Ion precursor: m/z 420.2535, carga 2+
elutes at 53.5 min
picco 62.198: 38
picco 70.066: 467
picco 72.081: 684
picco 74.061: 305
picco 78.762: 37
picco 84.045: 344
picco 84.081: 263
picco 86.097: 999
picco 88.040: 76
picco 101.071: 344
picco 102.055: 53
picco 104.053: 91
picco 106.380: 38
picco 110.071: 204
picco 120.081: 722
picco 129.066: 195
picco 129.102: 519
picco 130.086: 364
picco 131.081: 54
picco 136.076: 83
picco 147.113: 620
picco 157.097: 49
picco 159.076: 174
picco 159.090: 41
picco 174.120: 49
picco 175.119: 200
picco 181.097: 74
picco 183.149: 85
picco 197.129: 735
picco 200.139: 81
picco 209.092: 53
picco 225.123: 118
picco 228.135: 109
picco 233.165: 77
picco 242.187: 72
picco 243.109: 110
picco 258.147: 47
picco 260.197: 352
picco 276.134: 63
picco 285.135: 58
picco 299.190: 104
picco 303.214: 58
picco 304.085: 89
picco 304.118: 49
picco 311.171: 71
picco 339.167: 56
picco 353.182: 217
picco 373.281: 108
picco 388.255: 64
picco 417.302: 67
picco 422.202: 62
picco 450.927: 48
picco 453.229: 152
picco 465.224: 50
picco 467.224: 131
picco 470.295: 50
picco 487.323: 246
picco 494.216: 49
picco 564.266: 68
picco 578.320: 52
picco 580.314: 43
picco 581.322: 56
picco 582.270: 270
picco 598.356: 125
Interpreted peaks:
  147.113 y1
  260.197 y2
  373.281 y3
  487.323 y4
  225.123 b2
  353.182 b3
  467.224 b4
  580.314 b5
  129.102 y1-18
  130.086 y1-17
  242.187 y2-18
  470.295 y4-17
  598.356 y5-17
  84.045 a1
  197.129 a2
  84.081 imm(K-17)
  86.097 imm(L/I)
  101.071 imm(Q)
Call: (pyro)-QIQNIIK
Confidence: 98%
Modifications: cyclisation to pyroglutamate on the N-terminus | Formula: C38H66N10O11 | Monoisotopic mass: 838.4913 Da | Share of listed intensity explained: 50% | Cleavages seen: 5 of 6 | Measured neutral mass: 838.492 Da | Order not fixed by the main ion series: Q1-I2

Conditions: The sample comes from Maribacter sp. MAR_2009_72. Experimental condition: strain: MAR_2009_72 (DSM 29384); material: cells; medium: HaHa_100V with 0.3 g/L casamino acids; treatment: galactose; dose: 2 g/L; time: harvest at OD600 0.25. Protease for the digest: trypsin. Acquisition: HCD on Q Exactive HF.